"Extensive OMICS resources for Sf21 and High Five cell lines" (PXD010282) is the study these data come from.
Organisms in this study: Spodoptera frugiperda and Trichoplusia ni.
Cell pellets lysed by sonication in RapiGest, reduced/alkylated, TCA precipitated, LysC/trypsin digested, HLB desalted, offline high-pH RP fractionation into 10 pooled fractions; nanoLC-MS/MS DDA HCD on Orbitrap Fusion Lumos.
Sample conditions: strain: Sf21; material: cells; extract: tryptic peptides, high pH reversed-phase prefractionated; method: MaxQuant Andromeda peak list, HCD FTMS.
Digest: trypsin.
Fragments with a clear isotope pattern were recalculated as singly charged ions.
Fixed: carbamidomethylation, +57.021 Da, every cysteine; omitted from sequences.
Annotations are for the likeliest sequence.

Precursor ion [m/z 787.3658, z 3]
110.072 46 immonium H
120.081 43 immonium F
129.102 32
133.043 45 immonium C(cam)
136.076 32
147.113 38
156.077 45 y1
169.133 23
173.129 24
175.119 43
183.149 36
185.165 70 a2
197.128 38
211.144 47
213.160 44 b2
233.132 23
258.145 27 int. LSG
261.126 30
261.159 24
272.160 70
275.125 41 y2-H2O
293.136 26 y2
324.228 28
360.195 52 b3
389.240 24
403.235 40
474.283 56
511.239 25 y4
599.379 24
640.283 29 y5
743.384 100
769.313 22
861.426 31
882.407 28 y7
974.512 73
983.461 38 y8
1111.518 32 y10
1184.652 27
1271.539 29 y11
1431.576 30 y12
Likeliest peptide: VLM(+15.99)LSGAGALCCGATLEEAFHH - 0.99
Modified residues: oxidation on M3 | Chemical formula: C100H158N28O32S3 | Calculated monoisotopic mass: 2359.0759 Da | Mass error: -0.1 ppm | Bond coverage: 11 of 21 | Measured neutral mass: 2359.076 Da | Cleavage: one end was not made by the enzyme | Order taken from the database: V1-L2, L4-L10, G13-A14, L16-E17, A19-F20